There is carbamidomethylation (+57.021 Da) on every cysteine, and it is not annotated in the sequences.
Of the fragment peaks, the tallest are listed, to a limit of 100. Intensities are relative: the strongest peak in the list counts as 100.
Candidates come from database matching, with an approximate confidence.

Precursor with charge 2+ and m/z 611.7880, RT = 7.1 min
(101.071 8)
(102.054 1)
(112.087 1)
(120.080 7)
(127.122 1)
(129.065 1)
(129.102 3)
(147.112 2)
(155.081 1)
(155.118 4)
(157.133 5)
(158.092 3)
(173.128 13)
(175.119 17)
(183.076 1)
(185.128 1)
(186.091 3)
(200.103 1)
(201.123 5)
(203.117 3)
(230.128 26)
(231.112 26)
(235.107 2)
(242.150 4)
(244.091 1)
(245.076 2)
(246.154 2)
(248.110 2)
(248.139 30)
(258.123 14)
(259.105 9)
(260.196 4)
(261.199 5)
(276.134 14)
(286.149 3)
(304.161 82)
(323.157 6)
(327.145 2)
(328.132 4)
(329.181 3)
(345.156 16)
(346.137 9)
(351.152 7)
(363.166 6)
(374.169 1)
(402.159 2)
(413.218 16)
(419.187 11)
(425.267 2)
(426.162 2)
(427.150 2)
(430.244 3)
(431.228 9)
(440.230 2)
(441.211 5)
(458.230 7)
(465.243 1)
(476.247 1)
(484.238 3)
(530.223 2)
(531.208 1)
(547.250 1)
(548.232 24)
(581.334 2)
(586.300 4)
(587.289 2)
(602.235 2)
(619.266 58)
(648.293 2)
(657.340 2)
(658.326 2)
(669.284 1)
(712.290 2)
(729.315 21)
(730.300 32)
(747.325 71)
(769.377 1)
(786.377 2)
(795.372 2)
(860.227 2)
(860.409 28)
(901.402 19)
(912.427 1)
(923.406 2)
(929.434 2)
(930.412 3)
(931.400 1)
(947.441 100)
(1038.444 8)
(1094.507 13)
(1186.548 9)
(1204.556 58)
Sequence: QFSIQAEDER [0.99]
Share of listed intensity explained: 71% | Measured neutral mass: 1221.561 Da | Order taken from the database: none
Annotated peaks: y1 (175.119), y2 (304.161), y3 (419.187), y4 (548.232), y5 (619.266), y6 (747.325), y6²⁺ (374.169), y7 (860.409), y8 (947.441), y9 (1094.507), b2 (276.134), b3 (363.166), b4 (476.247), y1-NH3 (158.092), y2-H2O (286.149), y3-NH3 (402.159), y4-H2O (530.223), y4-NH3 (531.208), y5-NH3 (602.235), y6-H2O (729.315), y6-NH3 (730.300), y8-H2O (929.434), y8-NH3 (930.412), b2-H2O (258.123), b2-NH3 (259.105), b3-H2O (345.156), b3-NH3 (346.137), b5-H2O (586.300), b6-H2O (657.340), b7-H2O (786.377), b8-H2O (901.402), a1 (101.071), a2 (248.139), int. SI-CO (173.128), int. QA (200.103), int. SI (201.123), int. FS (235.107), int. IQ (242.150), int. ED (245.076), int. SIQ (329.181), imm E (102.054), imm R-NH3 (112.087), imm F (120.080)

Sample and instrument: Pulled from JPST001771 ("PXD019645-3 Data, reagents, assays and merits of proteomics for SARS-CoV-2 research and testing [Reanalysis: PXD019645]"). The study provides deep proteomes of cell line models used in SARS-CoV-2 research (Calu-3, Caco-2, ACE2-transfected A549, Vero E6) and follows proteome changes upon SARS-CoV-2 infection of Vero E6 cells. It also builds spectral libraries for DIA and PRM assays of viral proteins. The sample: material: cells. Proteins were digested with trypsin. The peptides were measured on Orbitrap Fusion Lumos.